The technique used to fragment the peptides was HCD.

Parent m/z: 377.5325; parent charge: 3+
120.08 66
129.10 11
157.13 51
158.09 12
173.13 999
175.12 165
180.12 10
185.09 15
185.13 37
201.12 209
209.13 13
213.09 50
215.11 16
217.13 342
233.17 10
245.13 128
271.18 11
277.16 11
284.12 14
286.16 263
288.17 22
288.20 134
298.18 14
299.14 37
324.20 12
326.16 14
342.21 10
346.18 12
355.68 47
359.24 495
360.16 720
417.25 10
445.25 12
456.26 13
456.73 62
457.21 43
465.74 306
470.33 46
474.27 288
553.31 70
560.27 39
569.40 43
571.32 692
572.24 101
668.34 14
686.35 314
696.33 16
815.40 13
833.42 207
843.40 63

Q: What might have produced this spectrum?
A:
* SLPFDPDAIR: secure

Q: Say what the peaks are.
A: a2 173.13, internal-PFD 360.16, y5 571.32, y3 359.24, internal-PF-CO 217.13, y6 686.35, y8++ 465.74, y4 474.27, y5++ 286.16, b2 201.12, y7 833.42, y1 175.12, y2 288.20, internal-PF 245.13, internal-PFDPD 572.24, y5-H2O 553.31, F immonium 120.08, y8-H2O++ 456.73, internal-AI-CO 157.13, internal-DP 213.09, internal-PFDP 457.21, b5 560.27, internal-AI 185.13, internal-DP-CO 185.09, y6-H2O 668.34, b3 298.18, internal-PDA 284.12, y4-H2O 456.26, y7-H2O 815.40, y1-NH3 158.09, b4 445.25, y2-NH3 271.18, y5-H2O++ 277.16, y3-NH3 342.21, a4 417.25, y3++ 180.12